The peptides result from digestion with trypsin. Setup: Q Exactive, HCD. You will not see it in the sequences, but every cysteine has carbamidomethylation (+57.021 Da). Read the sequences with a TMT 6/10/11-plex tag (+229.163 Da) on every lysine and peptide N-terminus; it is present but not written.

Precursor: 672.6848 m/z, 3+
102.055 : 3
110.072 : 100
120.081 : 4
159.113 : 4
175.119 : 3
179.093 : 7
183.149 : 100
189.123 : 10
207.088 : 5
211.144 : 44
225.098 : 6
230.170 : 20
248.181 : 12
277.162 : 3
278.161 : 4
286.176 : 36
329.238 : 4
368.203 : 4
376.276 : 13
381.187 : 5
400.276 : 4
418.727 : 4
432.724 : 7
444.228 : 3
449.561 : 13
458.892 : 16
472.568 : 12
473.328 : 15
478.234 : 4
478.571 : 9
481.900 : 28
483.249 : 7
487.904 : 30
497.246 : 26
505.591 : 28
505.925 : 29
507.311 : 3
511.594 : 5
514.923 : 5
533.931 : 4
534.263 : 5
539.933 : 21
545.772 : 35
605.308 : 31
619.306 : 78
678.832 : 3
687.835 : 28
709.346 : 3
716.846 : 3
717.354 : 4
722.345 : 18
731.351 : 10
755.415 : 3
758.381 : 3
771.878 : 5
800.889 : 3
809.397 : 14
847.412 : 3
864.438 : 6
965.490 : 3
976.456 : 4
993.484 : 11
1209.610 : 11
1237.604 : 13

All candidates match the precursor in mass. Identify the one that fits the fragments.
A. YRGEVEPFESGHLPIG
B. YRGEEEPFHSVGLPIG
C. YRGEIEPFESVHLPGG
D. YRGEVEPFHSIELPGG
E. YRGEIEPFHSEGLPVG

Best fit: B
Matching the b and y ions to the spectrum gives 4 for A, 13 for B, 1 for C, 1 for D and 1 for E.

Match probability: 0.99
Interpreted peaks: Imm-E at 102.055; Imm-H at 110.072; Imm-F at 120.081; internal-LP-28 at 183.149; y2 at 189.123; internal-HS-18 at 207.088; internal-LP at 211.144; internal-HS at 225.098; whole tag at 230.170; y3 at 286.176; b4^2 at 368.203; internal-HSVG at 381.187; b5^2 at 432.724; b6^2 at 497.246; b7^2 at 545.772; b8^2 at 619.306; b9-18^2 at 678.832; b9^2 at 687.835; b10-18^2 at 722.345; b10^2 at 731.351; b11-18^2 at 771.878; b12-17^2 at 800.889; b12^2 at 809.397; b5-17 at 847.412; b5 at 864.438; a6 at 965.490; b6-17 at 976.456; b6 at 993.484; a8 at 1209.610; b8 at 1237.604